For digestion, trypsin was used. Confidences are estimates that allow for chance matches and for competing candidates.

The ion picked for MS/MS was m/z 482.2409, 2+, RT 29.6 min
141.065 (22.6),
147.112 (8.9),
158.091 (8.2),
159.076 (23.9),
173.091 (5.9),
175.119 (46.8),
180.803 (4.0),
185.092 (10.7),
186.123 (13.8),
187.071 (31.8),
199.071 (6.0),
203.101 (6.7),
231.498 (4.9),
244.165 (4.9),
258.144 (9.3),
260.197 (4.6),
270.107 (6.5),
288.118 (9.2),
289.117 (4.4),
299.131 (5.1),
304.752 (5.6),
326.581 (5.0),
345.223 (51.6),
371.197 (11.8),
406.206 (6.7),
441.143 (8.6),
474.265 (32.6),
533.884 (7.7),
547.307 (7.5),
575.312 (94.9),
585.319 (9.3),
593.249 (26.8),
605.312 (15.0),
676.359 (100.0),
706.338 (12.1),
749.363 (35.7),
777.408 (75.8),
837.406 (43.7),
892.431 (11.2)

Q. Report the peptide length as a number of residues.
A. 9 residues.

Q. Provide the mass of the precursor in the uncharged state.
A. Applying (m/z − 1.00728) × 2 yields 962.467 Da.

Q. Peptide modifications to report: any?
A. Nope.

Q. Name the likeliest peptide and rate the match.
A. ADTTTEGLR (secure, 99%)

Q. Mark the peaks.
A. 158.091 is y1-17; 159.076 is a2; 175.119 is y1; 185.092 is internal TT-18; 187.071 is b2; 203.101 is internal TT; 270.107 is b3-18; 288.118 is b3; 345.223 is y3; 474.265 is y4; 575.312 is y5; 676.359 is y6; 777.408 is y7; 892.431 is y8

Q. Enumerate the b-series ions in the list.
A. b2 and b3.